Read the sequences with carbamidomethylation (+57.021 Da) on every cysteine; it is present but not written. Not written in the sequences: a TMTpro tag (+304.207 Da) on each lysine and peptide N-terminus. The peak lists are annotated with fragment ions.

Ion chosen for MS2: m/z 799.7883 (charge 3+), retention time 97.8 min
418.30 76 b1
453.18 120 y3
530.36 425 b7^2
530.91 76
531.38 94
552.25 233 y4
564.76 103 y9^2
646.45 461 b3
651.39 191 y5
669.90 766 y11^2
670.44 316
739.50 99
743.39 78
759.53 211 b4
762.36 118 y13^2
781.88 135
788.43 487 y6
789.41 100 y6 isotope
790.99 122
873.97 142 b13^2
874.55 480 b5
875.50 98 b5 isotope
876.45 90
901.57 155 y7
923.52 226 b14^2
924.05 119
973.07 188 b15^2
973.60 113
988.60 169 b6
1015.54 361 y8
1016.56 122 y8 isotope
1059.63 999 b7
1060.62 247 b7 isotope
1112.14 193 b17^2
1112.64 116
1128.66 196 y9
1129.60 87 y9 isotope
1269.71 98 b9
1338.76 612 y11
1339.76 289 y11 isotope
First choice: LLDIDNAPILNIHVVYDR (confident)
Calculated monoisotopic mass: 2396.3388 Da
Mass error: +1.8 ppm
Bonds covered: 14 of 17
Protein: Phytoene desaturase, pro-zeta-carotene producing (KY5_7135, A0A291QL15)
Protein's organism: Streptomyces formicae
Precursor neutral mass: 2396.343 Da

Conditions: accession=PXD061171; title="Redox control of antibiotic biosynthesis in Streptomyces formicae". The origin of the sample is Streptomyces formicae. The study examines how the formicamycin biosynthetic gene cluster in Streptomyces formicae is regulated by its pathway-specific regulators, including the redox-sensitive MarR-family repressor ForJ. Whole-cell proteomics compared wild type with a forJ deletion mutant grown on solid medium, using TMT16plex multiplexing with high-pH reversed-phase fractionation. Sample conditions: material: whole-cell biomass; medium: SFM agar; time: 5 days growth. Proteins were subjected to digestion with trypsin. Instrument: Orbitrap Eclipse (fragmentation by CID). Expect fragment mass errors of up to 0.5 m/z.